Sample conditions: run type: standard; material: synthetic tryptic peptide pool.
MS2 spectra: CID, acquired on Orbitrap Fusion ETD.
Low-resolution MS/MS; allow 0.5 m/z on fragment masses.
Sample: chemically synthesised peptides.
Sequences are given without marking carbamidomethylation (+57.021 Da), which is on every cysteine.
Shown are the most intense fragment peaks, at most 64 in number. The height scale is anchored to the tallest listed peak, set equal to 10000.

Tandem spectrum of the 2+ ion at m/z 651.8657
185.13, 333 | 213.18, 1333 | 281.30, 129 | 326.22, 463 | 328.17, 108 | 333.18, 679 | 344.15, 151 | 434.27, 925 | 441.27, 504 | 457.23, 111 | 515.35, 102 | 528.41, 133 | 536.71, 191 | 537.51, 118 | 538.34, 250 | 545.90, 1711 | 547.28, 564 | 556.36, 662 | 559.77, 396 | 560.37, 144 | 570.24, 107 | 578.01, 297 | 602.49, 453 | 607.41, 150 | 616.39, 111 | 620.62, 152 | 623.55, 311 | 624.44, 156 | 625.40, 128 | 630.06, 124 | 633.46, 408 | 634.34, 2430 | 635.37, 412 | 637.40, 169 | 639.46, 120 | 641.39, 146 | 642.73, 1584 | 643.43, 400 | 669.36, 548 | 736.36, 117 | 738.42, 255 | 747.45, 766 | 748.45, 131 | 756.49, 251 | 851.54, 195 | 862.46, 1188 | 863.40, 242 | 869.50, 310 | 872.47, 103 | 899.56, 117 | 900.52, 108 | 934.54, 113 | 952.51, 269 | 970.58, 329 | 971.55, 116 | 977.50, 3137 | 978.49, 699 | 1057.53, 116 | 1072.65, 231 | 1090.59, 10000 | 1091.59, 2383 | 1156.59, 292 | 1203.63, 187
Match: VILDDLSLTGEK
Reliability: confident
Mods: none; Molecular formula: C57H99N13O21; Theoretical neutral mass: 1301.7078 Da; Intensity explained: 86%; Termini: one end was not made by the enzyme
Fragment ions:
y10: 1090.59
y9: 977.50
y6: 634.34
y10 iso1: 1091.59
y10^2+: 545.90
precursor-H2O^2+: 642.73
b2: 213.18
y8: 862.46
y4: 434.27
y7: 747.45
y9 iso1: 978.49
y3: 333.18
b5: 556.36
y5: 547.28
b6: 669.36
b4: 441.27
b3: 326.22
y11^2+: 602.49
y6 iso1: 635.37
a2: 185.13
b9: 970.58
b8: 869.50
b11: 1156.59
b9-H2O: 952.51
b7-H2O: 738.42
b7: 756.49
b5-H2O: 538.34
y8 iso1: 863.40
y10-H2O: 1072.65
y7 iso1: 748.45
b9 iso1: 971.55